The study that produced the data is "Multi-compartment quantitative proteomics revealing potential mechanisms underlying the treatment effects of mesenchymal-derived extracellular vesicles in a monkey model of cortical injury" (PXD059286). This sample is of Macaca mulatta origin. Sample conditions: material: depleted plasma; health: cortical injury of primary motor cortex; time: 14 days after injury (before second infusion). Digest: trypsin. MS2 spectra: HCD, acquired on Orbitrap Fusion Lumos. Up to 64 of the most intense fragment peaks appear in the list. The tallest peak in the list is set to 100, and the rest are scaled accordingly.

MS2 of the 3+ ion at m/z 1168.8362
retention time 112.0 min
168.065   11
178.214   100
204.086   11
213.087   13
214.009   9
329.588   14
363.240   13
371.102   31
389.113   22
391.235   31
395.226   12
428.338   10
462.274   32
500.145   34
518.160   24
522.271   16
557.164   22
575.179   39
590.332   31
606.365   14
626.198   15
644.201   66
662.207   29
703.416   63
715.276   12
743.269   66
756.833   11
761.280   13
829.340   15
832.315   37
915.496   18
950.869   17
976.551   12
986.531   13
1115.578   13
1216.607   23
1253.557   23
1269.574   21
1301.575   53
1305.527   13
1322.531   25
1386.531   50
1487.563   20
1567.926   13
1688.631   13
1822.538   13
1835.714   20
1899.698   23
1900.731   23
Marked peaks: y5 at 522.271, y7 at 829.340, y12 at 1386.531, y13 at 1487.563, y24²⁺ at 1301.575, b4 at 389.113, b5 at 518.160, b6 at 575.179, b7 at 662.207, b8 at 761.280, b9 at 832.315, y12-CH4SO at 1322.531, y24-CH4SO²⁺ at 1269.574, b4-H2O at 371.102, b5-H2O at 500.145, b6-H2O at 557.164, b7-H2O at 644.201, b8-H2O at 743.269, internal PD at 213.087, internal PPPV at 391.235, internal PPPVA at 462.274, internal PPPVAQ at 590.332, internal PPVAQL at 606.365
Assignment: C[+39.9949]SGTEGSVAAPPPVAQLPDAETPSEEDC[+57.0215]M[+15.9949]FGNGK - 0.35
Measured neutral mass: 3503.487 Da